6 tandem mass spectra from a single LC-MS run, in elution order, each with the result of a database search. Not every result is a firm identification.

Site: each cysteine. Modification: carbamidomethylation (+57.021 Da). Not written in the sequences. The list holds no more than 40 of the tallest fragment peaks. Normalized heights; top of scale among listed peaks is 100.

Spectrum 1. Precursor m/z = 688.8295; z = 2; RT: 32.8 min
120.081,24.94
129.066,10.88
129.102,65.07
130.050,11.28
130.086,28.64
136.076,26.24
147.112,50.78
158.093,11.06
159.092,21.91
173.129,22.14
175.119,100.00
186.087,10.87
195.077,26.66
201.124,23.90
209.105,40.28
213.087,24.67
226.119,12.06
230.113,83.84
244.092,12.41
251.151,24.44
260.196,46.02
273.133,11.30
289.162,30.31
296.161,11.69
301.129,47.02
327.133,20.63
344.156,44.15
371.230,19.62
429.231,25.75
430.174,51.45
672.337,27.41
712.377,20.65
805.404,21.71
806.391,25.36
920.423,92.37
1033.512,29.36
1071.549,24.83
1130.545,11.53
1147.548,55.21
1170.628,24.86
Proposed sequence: TQNIN(deam)SNANMLR - 50% or TQNINSNAN(deam)MLR - 20% or TQNINSN(deam)ANMLR - 15% or something else - 15%
Peak annotations for the leading candidate:
120.081,24.94 n/a
129.066,10.88 n/a
129.102,65.07 n/a
130.050,11.28 n/a
130.086,28.64 n/a
136.076,26.24 n/a
147.112,50.78 n/a
158.093,11.06 y1-NH3
159.092,21.91 n/a
173.129,22.14 n/a
175.119,100.00 y1
186.087,10.87 n/a
195.077,26.66 n/a
201.124,23.90 n/a
209.105,40.28 n/a
213.087,24.67 b2-NH3
226.119,12.06 n/a
230.113,83.84 b2
244.092,12.41 n/a
251.151,24.44 n/a
260.196,46.02 n/a
273.133,11.30 n/a
289.162,30.31 n/a
296.161,11.69 n/a
301.129,47.02 n/a
327.133,20.63 b3-NH3
344.156,44.15 b3
371.230,19.62 n/a
429.231,25.75 n/a
430.174,51.45 n/a
672.337,27.41 n/a
712.377,20.65 n/a
805.404,21.71 y7
806.391,25.36 n/a
920.423,92.37 y8
1033.512,29.36 y9
1071.549,24.83 n/a
1130.545,11.53 n/a
1147.548,55.21 y10
1170.628,24.86 n/a

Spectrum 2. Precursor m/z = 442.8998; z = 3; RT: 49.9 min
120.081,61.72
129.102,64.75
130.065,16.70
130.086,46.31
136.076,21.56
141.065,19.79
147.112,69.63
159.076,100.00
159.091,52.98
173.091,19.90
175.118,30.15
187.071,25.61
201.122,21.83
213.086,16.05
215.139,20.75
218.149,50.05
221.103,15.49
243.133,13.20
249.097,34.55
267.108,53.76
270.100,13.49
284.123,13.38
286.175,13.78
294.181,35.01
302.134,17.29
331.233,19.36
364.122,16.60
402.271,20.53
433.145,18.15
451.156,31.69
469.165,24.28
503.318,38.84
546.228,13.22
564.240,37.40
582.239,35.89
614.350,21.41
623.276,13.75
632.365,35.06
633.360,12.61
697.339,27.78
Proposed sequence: EHN(deam)SILETALAK - 98%
Mods: deamidation on N3; Formula: C57H95N15O21; Bond coverage: 8 of 11; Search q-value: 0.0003; Residues the ladder does not order: E1-H2, N3-S4
Peak annotations:
120.081,61.72 n/a
129.102,64.75 y1-H2O
130.065,16.70 n/a
130.086,46.31 y1-NH3
136.076,21.56 n/a
141.065,19.79 n/a
147.112,69.63 y1
159.076,100.00 n/a
159.091,52.98 n/a
173.091,19.90 TA internal
175.118,30.15 n/a
187.071,25.61 n/a
201.122,21.83 y2-NH3
213.086,16.05 n/a
215.139,20.75 LE-CO internal
218.149,50.05 y2
221.103,15.49 n/a
243.133,13.20 LE internal
249.097,34.55 b2-H2O
267.108,53.76 b2
270.100,13.49 n/a
284.123,13.38 ETA-H2O internal
286.175,13.78 TAL internal
294.181,35.01 n/a
302.134,17.29 ETA internal
331.233,19.36 y3
364.122,16.60 b3-H2O
402.271,20.53 y4
433.145,18.15 n/a
451.156,31.69 b4-H2O
469.165,24.28 b4
503.318,38.84 y5
546.228,13.22 n/a
564.240,37.40 b5-H2O
582.239,35.89 n/a
614.350,21.41 y6-H2O
623.276,13.75 n/a
632.365,35.06 y6
633.360,12.61 n/a
697.339,27.78 n/a

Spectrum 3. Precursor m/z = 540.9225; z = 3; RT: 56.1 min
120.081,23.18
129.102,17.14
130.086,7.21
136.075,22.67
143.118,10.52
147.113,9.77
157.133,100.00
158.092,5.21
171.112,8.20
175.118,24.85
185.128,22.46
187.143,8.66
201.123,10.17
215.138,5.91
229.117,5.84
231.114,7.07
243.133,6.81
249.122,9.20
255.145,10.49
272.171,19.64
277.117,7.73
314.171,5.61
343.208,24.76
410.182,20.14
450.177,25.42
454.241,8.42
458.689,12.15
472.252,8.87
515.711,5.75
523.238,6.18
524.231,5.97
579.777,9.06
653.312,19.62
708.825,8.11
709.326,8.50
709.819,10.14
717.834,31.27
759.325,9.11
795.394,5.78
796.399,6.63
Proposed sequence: AIEFLNNPPEEAPR, carrying an aluminium ion in place of three protons (+23.958 Da) at an undetermined site - 90%
Peak annotations:
120.081,23.18 imm(F)
129.102,17.14 n/a
130.086,7.21 n/a
136.075,22.67 n/a
143.118,10.52 n/a
147.113,9.77 n/a
157.133,100.00 a2
158.092,5.21 y1-NH3
171.112,8.20 n/a
175.118,24.85 y1
185.128,22.46 b2
187.143,8.66 n/a
201.123,10.17 n/a
215.138,5.91 IE-CO internal
229.117,5.84 n/a
231.114,7.07 n/a
243.133,6.81 IE internal
249.122,9.20 EF-CO internal
255.145,10.49 y2-NH3
272.171,19.64 y2
277.117,7.73 EF internal
314.171,5.61 b3
343.208,24.76 y3
410.182,20.14 y7++
450.177,25.42 n/a
454.241,8.42 y4-H2O
458.689,12.15 y8-NH3++
472.252,8.87 y4
515.711,5.75 y9-NH3++
523.238,6.18 n/a
524.231,5.97 n/a
579.777,9.06 n/a
653.312,19.62 n/a
708.825,8.11 n/a
709.326,8.50 n/a
709.819,10.14 y12-H2O++
717.834,31.27 n/a
759.325,9.11 n/a
795.394,5.78 n/a
796.399,6.63 n/a

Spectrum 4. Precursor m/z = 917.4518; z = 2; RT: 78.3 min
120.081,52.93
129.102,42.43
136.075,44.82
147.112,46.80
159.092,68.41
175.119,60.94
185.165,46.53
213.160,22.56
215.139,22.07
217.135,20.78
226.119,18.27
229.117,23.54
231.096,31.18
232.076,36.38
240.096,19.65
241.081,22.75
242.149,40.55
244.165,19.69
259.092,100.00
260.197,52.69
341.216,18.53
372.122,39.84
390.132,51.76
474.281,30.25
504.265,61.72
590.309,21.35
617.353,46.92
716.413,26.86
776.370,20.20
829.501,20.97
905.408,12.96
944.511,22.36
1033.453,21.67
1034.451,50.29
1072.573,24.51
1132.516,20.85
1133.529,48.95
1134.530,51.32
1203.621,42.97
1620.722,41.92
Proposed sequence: EEMLQMQDIVLN(deam)EIK - 95%
Mods: deamidation on N12; Formula: C78H132N18O28S2; Bond coverage: 10 of 14; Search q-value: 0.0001; Residues the ladder does not order: L4-Q5, Q7-D8, N12-E13
Peak annotations:
120.081,52.93 n/a
129.102,42.43 y1-H2O
136.075,44.82 n/a
147.112,46.80 y1
159.092,68.41 n/a
175.119,60.94 n/a
185.165,46.53 n/a
213.160,22.56 n/a
215.139,22.07 n/a
217.135,20.78 n/a
226.119,18.27 n/a
229.117,23.54 n/a
231.096,31.18 a2
232.076,36.38 n/a
240.096,19.65 n/a
241.081,22.75 b2-H2O
242.149,40.55 n/a
244.165,19.69 n/a
259.092,100.00 b2
260.197,52.69 y2
341.216,18.53 n/a
372.122,39.84 b3-H2O
390.132,51.76 b3
474.281,30.25 n/a
504.265,61.72 y4
590.309,21.35 n/a
617.353,46.92 y5
716.413,26.86 y6
776.370,20.20 n/a
829.501,20.97 y7
905.408,12.96 n/a
944.511,22.36 n/a
1033.453,21.67 n/a
1034.451,50.29 n/a
1072.573,24.51 y9
1132.516,20.85 n/a
1133.529,48.95 n/a
1134.530,51.32 n/a
1203.621,42.97 y10
1620.722,41.92 n/a

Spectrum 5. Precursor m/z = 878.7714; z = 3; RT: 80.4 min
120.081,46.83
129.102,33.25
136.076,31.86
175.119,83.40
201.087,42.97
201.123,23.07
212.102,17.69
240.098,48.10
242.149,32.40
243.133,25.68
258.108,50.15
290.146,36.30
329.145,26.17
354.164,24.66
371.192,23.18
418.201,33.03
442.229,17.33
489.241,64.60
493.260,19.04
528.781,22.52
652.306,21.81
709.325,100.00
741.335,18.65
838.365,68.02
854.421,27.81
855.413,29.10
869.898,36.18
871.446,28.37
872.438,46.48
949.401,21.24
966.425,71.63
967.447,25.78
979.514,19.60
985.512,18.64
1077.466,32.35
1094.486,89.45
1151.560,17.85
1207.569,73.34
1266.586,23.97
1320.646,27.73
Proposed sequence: QELEATSLLAEQLLQQEGYAQDR as its M+1 isotope - 99%
Mods: none; Formula: C112H181N31O42; Bond coverage: 15 of 22; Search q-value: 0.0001; Residues the ladder does not order: Q1-E2, E4-L8, A10-Q12
Peak annotations:
120.081,46.83 n/a
129.102,33.25 n/a
136.076,31.86 imm(Y)
175.119,83.40 y1
201.087,42.97 EA internal
201.123,23.07 SL internal
212.102,17.69 n/a
240.098,48.10 b2-H2O
242.149,32.40 QL internal
243.133,25.68 EL internal
258.108,50.15 b2
290.146,36.30 y2
329.145,26.17 AEQ internal
354.164,24.66 b3-NH3
371.192,23.18 b3
418.201,33.03 y3
442.229,17.33 LAEQ internal
489.241,64.60 y4
493.260,19.04 n/a
528.781,22.52 n/a
652.306,21.81 y5
709.325,100.00 y6
741.335,18.65 b7-H2O
838.365,68.02 y7
854.421,27.81 b8-H2O
855.413,29.10 b8-NH3
869.898,36.18 n/a
871.446,28.37 n/a
872.438,46.48 b8
949.401,21.24 y8-NH3
966.425,71.63 y8
967.447,25.78 n/a
979.514,19.60 n/a
985.512,18.64 b9
1077.466,32.35 y9-NH3
1094.486,89.45 y9
1151.560,17.85 n/a
1207.569,73.34 y10
1266.586,23.97 n/a
1320.646,27.73 y11

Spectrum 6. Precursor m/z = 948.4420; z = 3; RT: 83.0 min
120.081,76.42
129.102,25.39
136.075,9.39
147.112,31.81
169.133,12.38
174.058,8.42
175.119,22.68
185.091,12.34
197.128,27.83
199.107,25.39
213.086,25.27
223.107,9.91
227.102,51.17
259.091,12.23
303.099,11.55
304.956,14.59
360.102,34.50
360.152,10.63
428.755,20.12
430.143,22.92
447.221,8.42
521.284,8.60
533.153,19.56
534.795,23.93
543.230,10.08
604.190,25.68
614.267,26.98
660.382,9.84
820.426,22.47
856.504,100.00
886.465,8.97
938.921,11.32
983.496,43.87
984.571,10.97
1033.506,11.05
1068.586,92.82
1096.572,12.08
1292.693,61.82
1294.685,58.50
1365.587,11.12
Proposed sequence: STM(ox)SSESQTSELDFPEPDPVMQLLR as its M+3 isotope - 60% or something else - 40%
Peak annotations:
120.081,76.42 imm(F)
129.102,25.39 n/a
136.075,9.39 n/a
147.112,31.81 n/a
169.133,12.38 n/a
174.058,8.42 n/a
175.119,22.68 y1
185.091,12.34 n/a
197.128,27.83 n/a
199.107,25.39 n/a
213.086,25.27 n/a
223.107,9.91 n/a
227.102,51.17 n/a
259.091,12.23 n/a
303.099,11.55 n/a
304.956,14.59 n/a
360.102,34.50 n/a
360.152,10.63 DFP internal
428.755,20.12 y7++
430.143,22.92 n/a
447.221,8.42 n/a
521.284,8.60 n/a
533.153,19.56 n/a
534.795,23.93 y9++
543.230,10.08 n/a
604.190,25.68 n/a
614.267,26.98 n/a
660.382,9.84 y5
820.426,22.47 n/a
856.504,100.00 y7
886.465,8.97 n/a
938.921,11.32 n/a
983.496,43.87 n/a
984.571,10.97 n/a
1033.506,11.05 n/a
1068.586,92.82 y9
1096.572,12.08 n/a
1292.693,61.82 n/a
1294.685,58.50 y11
1365.587,11.12 n/a

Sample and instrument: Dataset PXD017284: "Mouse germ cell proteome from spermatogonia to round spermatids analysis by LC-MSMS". The sample was taken from Mus musculus. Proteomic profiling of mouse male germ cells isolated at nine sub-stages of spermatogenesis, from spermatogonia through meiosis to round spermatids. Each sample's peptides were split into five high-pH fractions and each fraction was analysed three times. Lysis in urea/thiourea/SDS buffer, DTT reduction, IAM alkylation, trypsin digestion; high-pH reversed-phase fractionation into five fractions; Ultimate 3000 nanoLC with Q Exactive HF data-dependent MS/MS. Conditions of this sample: material: male germ cells; time: round spermatids; fraction: fraction 1. Enzymatic digestion was performed using trypsin. Note that the data were acquired on Q Exactive HF with HCD fragmentation.